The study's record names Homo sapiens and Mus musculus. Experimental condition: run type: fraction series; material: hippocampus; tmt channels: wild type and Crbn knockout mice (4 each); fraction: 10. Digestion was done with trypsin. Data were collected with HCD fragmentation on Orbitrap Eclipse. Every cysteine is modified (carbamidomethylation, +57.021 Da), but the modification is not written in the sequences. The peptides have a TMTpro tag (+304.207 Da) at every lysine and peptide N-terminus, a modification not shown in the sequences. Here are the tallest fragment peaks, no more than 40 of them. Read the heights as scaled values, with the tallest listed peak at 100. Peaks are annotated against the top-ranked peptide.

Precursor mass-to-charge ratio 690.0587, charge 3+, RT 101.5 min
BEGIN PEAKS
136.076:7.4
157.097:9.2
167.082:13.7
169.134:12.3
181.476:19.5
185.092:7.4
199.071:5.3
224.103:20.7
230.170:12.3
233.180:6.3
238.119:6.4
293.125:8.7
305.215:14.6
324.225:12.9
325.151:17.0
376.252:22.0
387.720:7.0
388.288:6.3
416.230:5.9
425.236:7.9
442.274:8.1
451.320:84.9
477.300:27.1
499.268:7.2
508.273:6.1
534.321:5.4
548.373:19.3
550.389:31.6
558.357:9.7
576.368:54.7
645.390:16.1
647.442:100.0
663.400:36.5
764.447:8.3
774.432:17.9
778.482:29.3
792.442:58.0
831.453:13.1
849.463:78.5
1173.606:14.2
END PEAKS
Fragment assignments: 451.320 -> y1; 550.389 -> y2; 647.442 -> y3; 324.225 -> y3^2+; 778.482 -> y4; 376.252 -> b1; 477.300 -> b2; 576.368 -> b3; 663.400 -> b4; 792.442 -> b5; 849.463 -> b6; 558.357 -> b3-18; 645.390 -> b4-18; 774.432 -> b5-18; 831.453 -> b6-18; 1173.606 -> b10-18; 548.373 -> a3; 764.447 -> a5; 157.097 -> int. PS-28; 167.082 -> int. PS-18; 185.092 -> int. PS; 305.215 -> tag ion
Putative peptide: ATVSEGPSASVMPVK
Reliability: 0.99
PTMs: only the fixed ones; Chemical formula: C78[13C]14H156N18[15N]4O28S; Precursor mass error: +0.6 ppm; Backbone bonds with an ion: 10 of 14; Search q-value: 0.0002; Protein match: Phosphatidylinositol 4-phosphate 5-kinase type-1 alpha (Pip5k1a, P70182); Stretches of unproven order: P7-V11